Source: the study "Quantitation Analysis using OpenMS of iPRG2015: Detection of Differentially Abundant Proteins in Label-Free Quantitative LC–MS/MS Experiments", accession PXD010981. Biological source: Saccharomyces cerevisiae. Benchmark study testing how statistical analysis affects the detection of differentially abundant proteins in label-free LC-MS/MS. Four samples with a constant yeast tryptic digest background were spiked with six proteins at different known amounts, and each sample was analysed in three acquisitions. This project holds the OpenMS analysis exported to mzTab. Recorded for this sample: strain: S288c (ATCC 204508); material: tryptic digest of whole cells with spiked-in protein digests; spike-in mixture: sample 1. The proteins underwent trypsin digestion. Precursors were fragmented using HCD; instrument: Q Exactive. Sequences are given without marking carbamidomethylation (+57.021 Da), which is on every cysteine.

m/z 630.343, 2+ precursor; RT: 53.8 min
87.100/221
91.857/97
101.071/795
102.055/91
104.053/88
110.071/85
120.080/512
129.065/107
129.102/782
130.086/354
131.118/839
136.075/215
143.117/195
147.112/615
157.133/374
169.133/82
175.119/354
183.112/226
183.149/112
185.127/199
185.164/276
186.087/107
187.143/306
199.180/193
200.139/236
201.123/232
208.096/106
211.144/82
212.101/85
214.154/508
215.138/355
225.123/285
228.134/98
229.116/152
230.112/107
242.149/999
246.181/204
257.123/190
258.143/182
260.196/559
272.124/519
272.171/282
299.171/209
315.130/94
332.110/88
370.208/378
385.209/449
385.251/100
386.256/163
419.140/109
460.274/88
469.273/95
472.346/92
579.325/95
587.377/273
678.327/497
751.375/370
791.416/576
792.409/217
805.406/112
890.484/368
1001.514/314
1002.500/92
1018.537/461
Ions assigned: 147.11 = y1, 260.20 = y2, 678.33 = y6, 791.42 = y7, 890.48 = y8, 1018.54 = y9, 242.15 = b2, 370.21 = b3, 469.27 = b4, 129.10 = y1-H2O, 130.09 = y1-NH3, 1001.51 = y9-NH3, 225.12 = b2-NH3, 214.15 = a2, 332.11 = SED internal, 419.14 = SSED internal, 101.07 = Imm-Q, 102.06 = Imm-E
What it could be:
- LQQVLSSEDIK - 99%
Modified residues: none
Theoretical neutral mass: 1258.6769 Da
Bonds covered: 6 of 10
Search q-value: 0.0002
Source protein: Inner kinetochore subunit MHF1 (MHF1, Q3E835)
Observed mass: 1258.671 Da
Stretches of unproven order: L1-Q2, S6-D9